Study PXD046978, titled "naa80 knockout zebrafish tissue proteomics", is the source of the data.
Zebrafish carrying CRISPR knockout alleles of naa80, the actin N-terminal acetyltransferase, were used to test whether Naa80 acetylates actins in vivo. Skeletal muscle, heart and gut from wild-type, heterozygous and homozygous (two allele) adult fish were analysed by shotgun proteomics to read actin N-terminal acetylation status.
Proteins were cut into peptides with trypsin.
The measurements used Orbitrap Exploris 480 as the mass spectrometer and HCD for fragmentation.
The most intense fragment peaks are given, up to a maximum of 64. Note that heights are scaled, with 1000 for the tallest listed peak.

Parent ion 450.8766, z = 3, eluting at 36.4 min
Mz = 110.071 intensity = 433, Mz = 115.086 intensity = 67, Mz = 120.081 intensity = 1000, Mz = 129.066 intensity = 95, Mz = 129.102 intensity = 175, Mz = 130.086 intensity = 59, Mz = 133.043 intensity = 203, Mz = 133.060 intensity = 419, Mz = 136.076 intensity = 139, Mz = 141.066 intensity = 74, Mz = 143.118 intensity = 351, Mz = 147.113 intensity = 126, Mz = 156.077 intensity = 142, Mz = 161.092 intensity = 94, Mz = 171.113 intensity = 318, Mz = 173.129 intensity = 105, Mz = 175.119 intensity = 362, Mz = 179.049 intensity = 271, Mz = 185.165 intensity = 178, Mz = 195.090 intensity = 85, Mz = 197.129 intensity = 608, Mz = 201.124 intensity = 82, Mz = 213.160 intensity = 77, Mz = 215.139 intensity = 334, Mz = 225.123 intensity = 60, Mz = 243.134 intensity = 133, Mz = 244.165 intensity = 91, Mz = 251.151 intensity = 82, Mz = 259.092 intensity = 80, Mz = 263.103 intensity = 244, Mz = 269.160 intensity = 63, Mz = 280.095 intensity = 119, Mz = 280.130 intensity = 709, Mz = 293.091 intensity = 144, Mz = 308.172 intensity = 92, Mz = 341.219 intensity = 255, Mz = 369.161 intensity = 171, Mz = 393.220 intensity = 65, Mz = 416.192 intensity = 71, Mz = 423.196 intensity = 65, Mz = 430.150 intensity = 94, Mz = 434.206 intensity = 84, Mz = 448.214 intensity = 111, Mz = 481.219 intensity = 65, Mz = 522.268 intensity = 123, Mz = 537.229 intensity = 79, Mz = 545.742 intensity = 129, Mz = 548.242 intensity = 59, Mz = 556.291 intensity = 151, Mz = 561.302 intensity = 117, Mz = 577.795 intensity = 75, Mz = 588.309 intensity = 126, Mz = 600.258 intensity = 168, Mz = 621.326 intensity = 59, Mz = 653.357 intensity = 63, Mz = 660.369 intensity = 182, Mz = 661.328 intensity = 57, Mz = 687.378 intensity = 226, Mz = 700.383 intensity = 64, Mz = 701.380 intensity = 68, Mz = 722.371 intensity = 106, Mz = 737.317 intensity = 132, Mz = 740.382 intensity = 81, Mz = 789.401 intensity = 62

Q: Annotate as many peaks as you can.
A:
- 133.060: y1
- 293.091: y2
- 430.150: y3
- 600.258: y5
- 737.317: y6
- 369.161: y6 2+
- 243.134: b2
- 481.219: y8-H2O 2+
- 545.742: y9-H2O 2+
- 225.123: b2-H2O
- 215.139: a2
- 308.172: int IHG
- 110.071: imm. H
- 133.043: imm. C(cam)

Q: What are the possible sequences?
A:
1. ELEEIHGIHC(cam)N 99%

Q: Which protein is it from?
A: Transaldolase (taldo1, Q6P6Y0), residues 155 to 165.

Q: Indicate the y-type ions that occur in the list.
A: y1, y2, y3, y5 and y6.